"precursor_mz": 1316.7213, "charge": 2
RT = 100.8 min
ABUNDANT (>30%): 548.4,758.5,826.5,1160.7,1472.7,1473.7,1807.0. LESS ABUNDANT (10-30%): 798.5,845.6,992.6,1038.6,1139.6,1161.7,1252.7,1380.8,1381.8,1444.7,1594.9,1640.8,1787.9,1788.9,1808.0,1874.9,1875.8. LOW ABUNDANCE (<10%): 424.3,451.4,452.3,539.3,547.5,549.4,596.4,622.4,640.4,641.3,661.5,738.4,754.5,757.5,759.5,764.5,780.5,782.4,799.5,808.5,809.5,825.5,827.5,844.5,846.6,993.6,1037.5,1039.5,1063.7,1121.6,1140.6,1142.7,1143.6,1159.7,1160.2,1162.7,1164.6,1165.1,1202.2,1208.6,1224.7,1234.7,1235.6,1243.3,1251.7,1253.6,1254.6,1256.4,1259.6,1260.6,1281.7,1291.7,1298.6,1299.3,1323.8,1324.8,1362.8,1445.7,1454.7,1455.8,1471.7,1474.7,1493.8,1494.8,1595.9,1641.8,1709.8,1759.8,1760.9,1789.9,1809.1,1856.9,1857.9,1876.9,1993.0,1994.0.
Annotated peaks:
y(1) +K(+304.21)	451.4
y(2) +P	548.4
y(3) +L	661.5
y(4) +P	758.5
y(5) +S	845.6
y(6) +F	992.6
y(7) +A	1063.7
y(8) +P	1160.7
y(9) +Y	1323.8
y(10) +G	1380.8
y(11) +L	1493.8
y(12) +T	1594.9
y(14) +PD	1807.0
y(15) +W	1993.0
b(1) +(+304.21)-F	452.3
b(2) +S	539.3
b(3) +T	640.4
b(4) +W	826.5
b(6) +PD	1038.6
b(7) +T	1139.6
b(8) +L	1252.7
b(10) +GY	1472.7
b(12) +PA	1640.8
b(13) +F	1787.9
b(14) +S	1874.9
y(8)-H2O	1142.7
b(3)-H2O	622.4
b(4)-H2O	808.5
b(7)-H2O	1121.6
b(8)-H2O	1234.7
b(9)-H2O	1291.7
b(10)-H2O	1454.7
b(14)-H2O	1856.9
a(1)	424.3
a(8)	1224.7
a(10)	1444.7
a(13)	1759.8
y(2) 13C	549.4
b(3) 13C	641.3
y(4) 13C	759.5
b(4)-H2O 13C	809.5
y(5) 13C	846.6
y(6) 13C	993.6
b(6) 13C	1039.5
b(7) 13C	1140.6
y(8) 13C	1161.7
b(8) 13C	1253.6
y(9) 13C	1324.8
y(10) 13C	1381.8
b(10)-H2O 13C	1455.8
b(10) 13C	1473.7
y(11) 13C	1494.8
y(12) 13C	1595.9
b(12) 13C	1641.8
b(13) 13C	1788.9
y(14) 13C	1808.0
b(14)-H2O 13C	1857.9
b(14) 13C	1875.8
y(15) 13C	1994.0
Best candidate: (+304.21)-FSTWPDTLGYPAFSPLPK(+304.21)
Confidence in the match: secure, 99%
Runners-up: none close
Molecular formula: C115[13C]14H188N22[15N]4O32
Matched intensity: 91%
Cleavages seen: 16 of 17
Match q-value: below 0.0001
Order taken from the database: P5-D6

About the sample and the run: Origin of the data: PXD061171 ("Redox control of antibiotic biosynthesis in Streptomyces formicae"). The material is from Streptomyces formicae. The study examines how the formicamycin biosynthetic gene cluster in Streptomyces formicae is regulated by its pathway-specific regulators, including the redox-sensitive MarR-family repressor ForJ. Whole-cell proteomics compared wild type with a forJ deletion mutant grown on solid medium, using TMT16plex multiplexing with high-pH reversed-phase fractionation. Recorded for this sample: material: whole-cell biomass; medium: SFM agar; time: 5 days growth. Digestion: trypsin. The fragmentation method was CID, and the measurements were made on Orbitrap Eclipse. Low-resolution MS/MS; allow 0.5 m/z on fragment masses.